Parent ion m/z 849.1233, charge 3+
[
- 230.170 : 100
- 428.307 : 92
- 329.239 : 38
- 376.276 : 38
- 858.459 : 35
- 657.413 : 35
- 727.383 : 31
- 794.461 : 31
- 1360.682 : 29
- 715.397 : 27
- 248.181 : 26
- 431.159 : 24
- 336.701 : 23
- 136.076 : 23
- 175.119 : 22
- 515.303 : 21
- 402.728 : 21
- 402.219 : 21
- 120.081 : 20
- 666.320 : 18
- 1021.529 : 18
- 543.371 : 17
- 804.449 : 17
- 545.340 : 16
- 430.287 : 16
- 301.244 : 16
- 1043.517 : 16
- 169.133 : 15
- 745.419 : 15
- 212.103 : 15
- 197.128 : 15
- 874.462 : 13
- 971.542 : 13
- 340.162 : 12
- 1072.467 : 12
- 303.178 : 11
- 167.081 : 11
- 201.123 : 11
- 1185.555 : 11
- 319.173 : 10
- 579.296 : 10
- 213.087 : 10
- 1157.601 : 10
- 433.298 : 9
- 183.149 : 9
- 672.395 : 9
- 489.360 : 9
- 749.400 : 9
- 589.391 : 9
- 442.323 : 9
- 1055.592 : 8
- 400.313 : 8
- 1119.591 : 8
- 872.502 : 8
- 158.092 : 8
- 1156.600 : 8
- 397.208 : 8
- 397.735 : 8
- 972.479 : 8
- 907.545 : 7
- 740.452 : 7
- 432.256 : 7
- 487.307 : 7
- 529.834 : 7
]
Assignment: (tmt)-VVPM(ox)ADIITPNQFEAELLSGR
Reliability: confident, 99%
Theoretical neutral mass: 2544.3461 Da
Precursor mass error: +0.8 ppm
Bond coverage: 13 of 20
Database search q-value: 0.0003
Matched peaks: imm(F) 120.08, y1-NH3 158.09, y1 175.12, cleaved tag 230.17, a1 301.24, y3 319.17, b1 329.24, int PNQ 340.16, a2 400.31, b2 428.31, int PM(ox)AD 431.16, y4 432.26, y5 545.34, b4 672.40, y7 745.42, b6-CH4SO 794.46, b6 858.46, y8 874.46, b7-CH4SO 907.55, b7 971.54, y9 1021.53, y12 1360.68

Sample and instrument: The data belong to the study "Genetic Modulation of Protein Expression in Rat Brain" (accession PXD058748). The sample material stems from Rattus norvegicus. Recorded for this sample: material: whole brain. Cleaved with trypsin. MS2 spectra: HCD, acquired on Orbitrap Fusion.